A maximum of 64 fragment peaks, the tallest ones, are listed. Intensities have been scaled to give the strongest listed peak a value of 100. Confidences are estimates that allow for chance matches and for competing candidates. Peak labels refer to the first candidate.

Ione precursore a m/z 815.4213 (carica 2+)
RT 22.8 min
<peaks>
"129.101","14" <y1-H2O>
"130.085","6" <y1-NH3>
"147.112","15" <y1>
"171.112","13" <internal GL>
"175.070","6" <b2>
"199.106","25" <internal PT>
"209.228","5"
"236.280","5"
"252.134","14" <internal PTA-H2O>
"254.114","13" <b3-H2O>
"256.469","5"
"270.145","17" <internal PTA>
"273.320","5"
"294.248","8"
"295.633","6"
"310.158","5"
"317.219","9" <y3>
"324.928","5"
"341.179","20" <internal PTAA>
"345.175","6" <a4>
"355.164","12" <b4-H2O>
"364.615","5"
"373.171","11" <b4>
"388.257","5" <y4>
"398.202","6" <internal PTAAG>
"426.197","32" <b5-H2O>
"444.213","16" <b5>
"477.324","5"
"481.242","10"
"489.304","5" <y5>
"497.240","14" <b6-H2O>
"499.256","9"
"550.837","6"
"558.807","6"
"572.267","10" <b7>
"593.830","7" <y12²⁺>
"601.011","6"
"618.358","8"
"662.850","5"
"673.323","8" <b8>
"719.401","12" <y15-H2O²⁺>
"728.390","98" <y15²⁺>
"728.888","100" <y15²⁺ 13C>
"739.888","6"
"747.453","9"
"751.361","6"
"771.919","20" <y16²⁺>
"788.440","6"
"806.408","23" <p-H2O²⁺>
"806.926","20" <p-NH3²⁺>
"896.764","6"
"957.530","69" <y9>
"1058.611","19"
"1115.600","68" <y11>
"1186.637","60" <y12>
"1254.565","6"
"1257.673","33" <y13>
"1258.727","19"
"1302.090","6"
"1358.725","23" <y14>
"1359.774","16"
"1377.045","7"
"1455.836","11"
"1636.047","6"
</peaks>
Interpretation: SSPTAAGTPNKETAGLK
ID confidence: 0.99
Also possible: nothing close
Chemical formula: C68H116N20O26
Calculated monoisotopic mass: 1628.8370 Da
Backbone bonds with an ion: 12 of 16
Protein: Caldesmon (CALD1, Q05682)
Protein's organism: Homo sapiens
Precursor neutral mass: 1628.828 Da
Stretches of unproven order: P9-E12, G15-L16

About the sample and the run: Species sampled: Homo sapiens. Fragmentation: HCD.